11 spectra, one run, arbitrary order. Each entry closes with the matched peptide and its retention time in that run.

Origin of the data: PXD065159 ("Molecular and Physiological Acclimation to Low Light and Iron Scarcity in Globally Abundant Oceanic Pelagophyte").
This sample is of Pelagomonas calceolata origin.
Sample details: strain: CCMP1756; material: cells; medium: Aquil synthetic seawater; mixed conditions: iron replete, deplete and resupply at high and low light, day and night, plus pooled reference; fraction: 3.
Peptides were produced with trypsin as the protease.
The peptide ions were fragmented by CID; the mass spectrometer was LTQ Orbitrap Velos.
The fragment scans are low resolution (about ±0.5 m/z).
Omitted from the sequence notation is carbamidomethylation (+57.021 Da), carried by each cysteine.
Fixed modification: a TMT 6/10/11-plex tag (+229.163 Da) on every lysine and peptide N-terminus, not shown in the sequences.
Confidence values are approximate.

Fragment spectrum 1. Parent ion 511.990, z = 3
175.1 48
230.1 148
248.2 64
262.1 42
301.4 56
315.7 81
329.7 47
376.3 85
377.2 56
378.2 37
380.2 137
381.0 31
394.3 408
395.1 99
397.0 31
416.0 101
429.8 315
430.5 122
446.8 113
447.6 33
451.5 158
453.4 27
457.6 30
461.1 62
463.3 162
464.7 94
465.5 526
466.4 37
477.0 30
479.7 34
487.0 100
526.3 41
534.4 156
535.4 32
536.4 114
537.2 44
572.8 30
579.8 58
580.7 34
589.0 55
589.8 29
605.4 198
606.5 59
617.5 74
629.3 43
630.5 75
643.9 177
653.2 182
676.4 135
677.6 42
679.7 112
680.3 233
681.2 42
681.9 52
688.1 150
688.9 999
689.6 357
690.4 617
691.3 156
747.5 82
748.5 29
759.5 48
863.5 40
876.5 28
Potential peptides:
  AKEAAAASK [99%]
Peak assignments:
- 465.5: b5 2+
- 394.3: b3 2+
- 429.8: b4 2+
- 605.4: y4
- 463.3: y2
- 534.4: y3
- 676.4: y5
- 536.4: b7 2+
- 376.3: y1
- 747.5: y6
- 630.5: a2
- 617.5: y8 2+
- 606.5: y4 isotope
- 301.4: b1
- 759.5: a3
- 677.6: y5 isotope
- 535.4: y3 isotope
- 748.5: y6 isotope
- 876.5: y7
RT (min): 30.9

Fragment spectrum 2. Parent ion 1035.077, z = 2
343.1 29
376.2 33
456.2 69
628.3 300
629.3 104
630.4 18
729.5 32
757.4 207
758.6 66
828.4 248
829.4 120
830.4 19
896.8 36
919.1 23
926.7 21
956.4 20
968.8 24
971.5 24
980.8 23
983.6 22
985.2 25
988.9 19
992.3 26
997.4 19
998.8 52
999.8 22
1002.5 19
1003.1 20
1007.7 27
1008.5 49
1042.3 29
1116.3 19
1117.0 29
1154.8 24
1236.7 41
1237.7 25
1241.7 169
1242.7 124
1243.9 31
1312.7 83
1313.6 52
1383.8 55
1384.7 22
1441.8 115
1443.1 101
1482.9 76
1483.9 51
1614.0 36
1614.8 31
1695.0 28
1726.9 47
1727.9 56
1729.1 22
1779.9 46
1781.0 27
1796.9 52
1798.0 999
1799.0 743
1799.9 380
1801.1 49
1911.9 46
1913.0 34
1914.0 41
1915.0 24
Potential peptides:
  LLGDEAPTPLFVSLDPR [99%]
Peak assignments:
- 1798.0: b15
- 1799.0: b15 isotope
- 628.3: b4
- 828.4: b6
- 757.4: b5
- 1241.7: y11
- 1242.7: y11 isotope
- 829.4: b6 isotope
- 1441.8: y13
- 629.3: b4 isotope
- 1312.7: y12
- 1482.9: b12
- 456.2: b2
- 758.6: b5 isotope
- 1727.9: y16 isotope
- 1383.8: b11
- 1313.6: y12 isotope
- 1483.9: b12 isotope
- 1008.5: b8-H2O
- 1726.9: y16
- 1779.9: b15-H2O
- 1236.7: b10
- 729.5: a5
- 343.1: b1
- 1781.0: b15-H2O isotope
- 1237.7: b10 isotope
- 1384.7: b11 isotope
RT (min): 71.7

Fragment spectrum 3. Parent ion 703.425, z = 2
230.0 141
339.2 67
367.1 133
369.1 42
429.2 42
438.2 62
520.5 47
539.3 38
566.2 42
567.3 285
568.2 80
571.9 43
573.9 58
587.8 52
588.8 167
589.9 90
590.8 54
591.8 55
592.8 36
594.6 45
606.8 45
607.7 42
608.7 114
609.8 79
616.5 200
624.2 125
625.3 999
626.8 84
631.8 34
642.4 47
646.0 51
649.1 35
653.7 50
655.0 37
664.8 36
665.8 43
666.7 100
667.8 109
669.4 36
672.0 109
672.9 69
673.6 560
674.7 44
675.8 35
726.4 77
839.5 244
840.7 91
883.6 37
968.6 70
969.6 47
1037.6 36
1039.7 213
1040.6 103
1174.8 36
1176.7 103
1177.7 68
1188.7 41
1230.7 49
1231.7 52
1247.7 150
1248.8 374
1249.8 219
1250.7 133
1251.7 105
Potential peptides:
  HAEIKHGR [99%]
Peak assignments:
- 567.3: b3
- 839.5: y5
- 1039.7: y7
- 616.5: b7 2+
- 367.1: b1
- 1040.6: y7 isotope
- 840.7: y5 isotope
- 568.2: b3 isotope
- 726.4: y4
- 968.6: y6
- 339.2: a1
- 438.2: b2
- 1231.7: b7
- 520.5: y7 2+
- 969.6: y6 isotope
- 369.1: y3
- 539.3: a3
- 1037.6: b5
- 1174.8: b6
RT (min): 13.3

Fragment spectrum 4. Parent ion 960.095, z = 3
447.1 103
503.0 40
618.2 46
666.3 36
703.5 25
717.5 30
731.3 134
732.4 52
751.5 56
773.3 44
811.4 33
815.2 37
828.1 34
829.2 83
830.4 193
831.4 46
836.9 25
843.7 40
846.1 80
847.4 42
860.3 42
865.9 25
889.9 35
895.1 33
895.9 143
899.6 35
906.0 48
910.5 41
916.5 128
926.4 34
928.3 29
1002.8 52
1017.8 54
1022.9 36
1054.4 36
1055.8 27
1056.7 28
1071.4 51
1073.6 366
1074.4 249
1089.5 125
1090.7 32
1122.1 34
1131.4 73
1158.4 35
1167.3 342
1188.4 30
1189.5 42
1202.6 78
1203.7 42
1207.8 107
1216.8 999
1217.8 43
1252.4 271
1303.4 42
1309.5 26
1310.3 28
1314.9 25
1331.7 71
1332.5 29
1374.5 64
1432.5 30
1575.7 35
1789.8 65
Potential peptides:
  ASDEVVDGAEEDEDVEDLDAVADEL [99%]
Peak assignments:
- 1216.8: b21 2+
- 1073.6: b9
- 1167.3: b20 2+
- 1252.4: b22 2+
- 1074.4: b9 isotope
- 830.4: b6
- 895.9: b15 2+
- 731.3: b5
- 1089.5: y10
- 1207.8: b21-H2O 2+
- 447.1: y4
- 846.1: b14 2+
- 1202.6: b10
- 1331.7: b11
- 1789.8: b15
- 1071.4: y10-H2O
- 831.4: b6 isotope
- 1203.7: b10 isotope
- 1575.7: b13
- 836.9: b14-H2O 2+
RT (min): 73.1

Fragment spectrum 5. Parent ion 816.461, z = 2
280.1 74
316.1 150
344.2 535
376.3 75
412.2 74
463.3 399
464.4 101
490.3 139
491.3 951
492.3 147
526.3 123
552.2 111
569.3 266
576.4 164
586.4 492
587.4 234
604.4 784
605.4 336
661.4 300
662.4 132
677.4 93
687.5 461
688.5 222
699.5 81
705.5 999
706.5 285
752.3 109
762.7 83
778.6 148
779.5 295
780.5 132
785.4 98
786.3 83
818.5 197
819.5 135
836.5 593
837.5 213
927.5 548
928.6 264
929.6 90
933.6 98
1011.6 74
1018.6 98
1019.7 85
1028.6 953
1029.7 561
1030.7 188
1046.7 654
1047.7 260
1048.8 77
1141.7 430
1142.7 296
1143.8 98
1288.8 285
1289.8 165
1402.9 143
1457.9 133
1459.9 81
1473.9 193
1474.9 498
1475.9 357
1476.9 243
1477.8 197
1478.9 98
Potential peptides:
  NFLTMPLPTVNR [99%]
Peak assignments:
- 705.5: b4
- 1028.6: y9
- 491.3: b2
- 604.4: b3
- 1046.7: b7
- 836.5: b5
- 1029.7: y9 isotope
- 927.5: y8
- 344.2: b1
- 586.4: y5
- 687.5: b4-H2O
- 1141.7: y10
- 463.3: a2
- 605.4: b3 isotope
- 1142.7: y10 isotope
- 779.5: y7-NH3
- 706.5: b4 isotope
- 1288.8: y11
- 569.3: y5-NH3
- 928.6: y8 isotope
- 1047.7: b7 isotope
- 837.5: b5 isotope
- 818.5: b5-H2O
- 1289.8: y11 isotope
- 576.4: a3
- 316.1: a1
- 492.3: b2 isotope
- 1457.9: b11
- 780.5: y7-NH3 isotope
- 1018.6: a7
- 933.6: b6
- 677.4: a4
- 699.5: y6
- 1011.6: y9-NH3
RT (min): 63.6

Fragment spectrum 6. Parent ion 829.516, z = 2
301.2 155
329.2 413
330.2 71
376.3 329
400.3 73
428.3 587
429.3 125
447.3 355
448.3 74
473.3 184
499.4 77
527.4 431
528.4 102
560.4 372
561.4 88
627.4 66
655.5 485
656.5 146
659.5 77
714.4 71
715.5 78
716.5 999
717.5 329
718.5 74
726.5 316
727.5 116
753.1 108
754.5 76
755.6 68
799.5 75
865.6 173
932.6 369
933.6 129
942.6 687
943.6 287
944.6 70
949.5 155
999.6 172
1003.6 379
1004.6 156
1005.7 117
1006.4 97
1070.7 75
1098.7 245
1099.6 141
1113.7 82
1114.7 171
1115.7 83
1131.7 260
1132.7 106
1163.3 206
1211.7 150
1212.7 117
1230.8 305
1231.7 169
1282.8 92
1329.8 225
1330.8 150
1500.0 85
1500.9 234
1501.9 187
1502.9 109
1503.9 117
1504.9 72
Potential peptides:
  VVVQATDGVIAK [99%]
Peak assignments:
- 716.5: y5
- 942.6: b7
- 428.3: b2
- 655.5: b4
- 527.4: b3
- 329.2: b1
- 1003.6: y8
- 560.4: y3
- 932.6: y7
- 447.3: y2
- 376.3: y1
- 717.5: y5 isotope
- 726.5: b5
- 1230.8: y10
- 943.6: b7 isotope
- 1131.7: y9
- 1098.7: b9
- 1329.8: y11
- 999.6: b8
- 1114.7: y9-NH3
- 1231.7: y10 isotope
- 1004.6: y8 isotope
- 301.2: a1
- 1211.7: b10
- 1330.8: y11 isotope
- 656.5: b4 isotope
- 1099.6: b9 isotope
- 933.6: y7 isotope
- 727.5: b5 isotope
- 1132.7: y9 isotope
- 528.4: b3 isotope
- 1282.8: b11
- 561.4: y3 isotope
- 1115.7: y9-NH3 isotope
- 1113.7: y9-H2O
- 659.5: y4
- 499.4: a3
- 799.5: a6
- 1070.7: a9
- 448.3: y2 isotope
- 400.3: a2
- 627.4: a4
RT (min): 51.9

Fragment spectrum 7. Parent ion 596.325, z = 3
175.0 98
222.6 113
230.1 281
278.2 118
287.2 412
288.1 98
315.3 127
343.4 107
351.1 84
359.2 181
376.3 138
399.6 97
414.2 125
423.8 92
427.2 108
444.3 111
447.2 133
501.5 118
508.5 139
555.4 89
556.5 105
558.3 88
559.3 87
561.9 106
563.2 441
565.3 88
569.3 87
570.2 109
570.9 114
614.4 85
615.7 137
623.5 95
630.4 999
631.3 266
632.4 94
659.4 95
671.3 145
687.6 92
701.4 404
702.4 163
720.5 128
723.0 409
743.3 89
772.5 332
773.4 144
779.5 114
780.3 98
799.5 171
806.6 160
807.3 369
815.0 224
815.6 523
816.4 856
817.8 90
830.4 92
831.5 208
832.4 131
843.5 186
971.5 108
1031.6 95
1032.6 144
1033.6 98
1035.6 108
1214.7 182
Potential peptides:
  LATDAAAQQDELRR [99%]
Peak assignments:
- 630.4: b4
- 816.4: y6
- 287.2: y4 2+
- 723.0: y13 2+
- 701.4: b5
- 807.3: b13 2+
- 772.5: b6
- 631.3: b4 isotope
- 843.5: b7
- 1214.7: b10
- 799.5: y6-NH3
- 702.4: b5 isotope
- 671.3: y5-NH3
- 773.4: b6 isotope
- 508.5: y8 2+
- 315.3: a1
- 414.2: b2
- 222.6: y3 2+
- 444.3: y3
- 971.5: b8
- 343.4: b1
- 175.0: y1
- 687.6: y12 2+
RT (min): 39.6

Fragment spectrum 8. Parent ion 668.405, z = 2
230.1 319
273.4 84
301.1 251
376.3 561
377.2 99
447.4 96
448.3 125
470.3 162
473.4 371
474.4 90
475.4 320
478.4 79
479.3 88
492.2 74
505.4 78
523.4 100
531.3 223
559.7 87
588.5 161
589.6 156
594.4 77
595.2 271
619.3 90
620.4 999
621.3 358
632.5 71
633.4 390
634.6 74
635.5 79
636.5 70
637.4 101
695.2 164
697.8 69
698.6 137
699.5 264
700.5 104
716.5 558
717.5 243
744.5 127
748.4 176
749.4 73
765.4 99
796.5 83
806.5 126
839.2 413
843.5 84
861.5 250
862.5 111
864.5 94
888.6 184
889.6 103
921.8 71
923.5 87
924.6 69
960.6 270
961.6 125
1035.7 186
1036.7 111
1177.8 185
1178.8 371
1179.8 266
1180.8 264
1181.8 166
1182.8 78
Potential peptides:
  AFGDQLVK [99%]
Peak assignments:
- 620.4: b4
- 376.3: y1
- 716.5: y4
- 621.3: b4 isotope
- 475.4: y2
- 960.6: b7
- 699.5: y4-NH3
- 301.1: b1
- 861.5: b6
- 717.5: y4 isotope
- 1035.7: y7
- 888.6: y6
- 748.4: b5
- 588.5: y3
- 698.6: y4-H2O
- 448.3: b2
- 961.6: b7 isotope
- 862.5: b6 isotope
- 1036.7: y7 isotope
- 700.5: y4-NH3 isotope
- 889.6: y6 isotope
- 377.2: y1 isotope
- 843.5: b6-H2O
- 505.4: b3
- 749.4: b5 isotope
RT (min): 51.5

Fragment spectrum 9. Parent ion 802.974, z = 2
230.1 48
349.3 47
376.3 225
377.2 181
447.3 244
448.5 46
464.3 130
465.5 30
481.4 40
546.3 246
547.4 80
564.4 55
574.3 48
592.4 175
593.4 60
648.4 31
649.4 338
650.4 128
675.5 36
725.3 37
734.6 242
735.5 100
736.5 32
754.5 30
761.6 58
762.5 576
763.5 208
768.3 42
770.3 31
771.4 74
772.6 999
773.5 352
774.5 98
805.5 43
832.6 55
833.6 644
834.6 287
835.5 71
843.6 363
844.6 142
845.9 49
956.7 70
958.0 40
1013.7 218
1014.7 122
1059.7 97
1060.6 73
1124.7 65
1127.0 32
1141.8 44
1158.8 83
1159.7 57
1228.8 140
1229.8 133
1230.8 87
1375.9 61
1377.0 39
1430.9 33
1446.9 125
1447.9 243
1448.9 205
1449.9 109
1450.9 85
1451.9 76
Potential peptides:
  FSQGLAPEVAK [99%]
Peak assignments:
- 772.6: y5
- 833.6: b6
- 762.5: b5
- 843.6: y6
- 773.5: y5 isotope
- 649.4: b4
- 834.6: b6 isotope
- 546.3: y3
- 447.3: y2
- 376.3: y1
- 1013.7: y8
- 763.5: b5 isotope
- 592.4: b3
- 844.6: y6 isotope
- 1228.8: y10
- 1229.8: y10 isotope
- 464.3: b2
- 650.4: b4 isotope
- 1014.7: y8 isotope
- 1059.7: b8
- 1158.8: b9
- 547.4: y3 isotope
- 1060.6: b8 isotope
- 956.7: y7
- 1124.7: y9-NH3
- 593.4: b3 isotope
- 1159.7: b9 isotope
- 564.4: a3
- 574.3: b3-H2O
- 349.3: a1
- 448.5: y2 isotope
- 1141.8: y9
- 805.5: a6
- 675.5: y4
- 754.5: y5-H2O
RT (min): 51.6

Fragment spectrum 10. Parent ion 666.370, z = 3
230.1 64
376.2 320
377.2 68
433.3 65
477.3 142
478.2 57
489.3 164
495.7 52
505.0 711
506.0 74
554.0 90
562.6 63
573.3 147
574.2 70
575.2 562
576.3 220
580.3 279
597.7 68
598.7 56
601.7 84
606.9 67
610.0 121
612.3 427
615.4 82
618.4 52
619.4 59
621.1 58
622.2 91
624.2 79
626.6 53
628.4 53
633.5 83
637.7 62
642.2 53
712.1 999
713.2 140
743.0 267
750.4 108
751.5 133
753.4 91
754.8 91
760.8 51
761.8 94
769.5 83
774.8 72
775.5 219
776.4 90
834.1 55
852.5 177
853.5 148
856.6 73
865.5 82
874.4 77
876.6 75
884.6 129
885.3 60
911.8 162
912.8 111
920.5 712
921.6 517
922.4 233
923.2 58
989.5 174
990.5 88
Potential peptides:
  TEDAEVDRTVYLK [99%]
Peak assignments:
- 712.1: y10 2+
- 505.0: y6 2+
- 575.2: b3
- 612.3: y8 2+
- 376.2: y1
- 576.3: b3 isotope
- 775.5: b5
- 852.5: y5
- 989.5: b7
- 489.3: y2
- 573.3: b8 2+
- 751.5: y4
- 754.8: b11 2+
- 776.4: b5 isotope
- 990.5: b7 isotope
- 769.5: y11 2+
- 874.4: b6
- 377.2: y1 isotope
- 562.6: y7 2+
- 834.1: y12 2+
- 628.4: b4-H2O
- 618.4: a4
RT (min): 45.7

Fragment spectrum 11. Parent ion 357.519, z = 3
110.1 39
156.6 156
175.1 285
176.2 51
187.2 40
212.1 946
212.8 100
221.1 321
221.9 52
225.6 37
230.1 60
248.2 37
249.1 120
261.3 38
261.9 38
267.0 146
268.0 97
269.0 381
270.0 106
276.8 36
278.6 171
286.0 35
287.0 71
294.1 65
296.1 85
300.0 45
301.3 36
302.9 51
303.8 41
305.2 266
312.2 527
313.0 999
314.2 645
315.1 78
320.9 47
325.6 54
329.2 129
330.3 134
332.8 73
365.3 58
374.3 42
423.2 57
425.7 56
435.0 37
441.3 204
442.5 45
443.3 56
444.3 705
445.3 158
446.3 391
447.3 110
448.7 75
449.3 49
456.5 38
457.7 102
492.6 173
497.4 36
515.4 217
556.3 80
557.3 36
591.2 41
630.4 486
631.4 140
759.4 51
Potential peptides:
  VDADEHR [99%]
Peak assignments:
- 444.3: b2
- 314.2: y5 2+
- 312.2: y2
- 630.4: b4
- 221.1: y3 2+
- 175.1: y1
- 305.2: y5-H2O 2+
- 515.4: b3
- 441.3: y3
- 278.6: y4 2+
- 445.3: b2 isotope
- 156.6: y2 2+
- 631.4: b4 isotope
- 329.2: b1
- 556.3: y4
- 423.2: y3-H2O
- 759.4: b5
- 442.5: y3 isotope
- 110.1: imm H
- 497.4: b3-H2O
- 557.3: y4 isotope
- 301.3: a1
RT (min): 14.5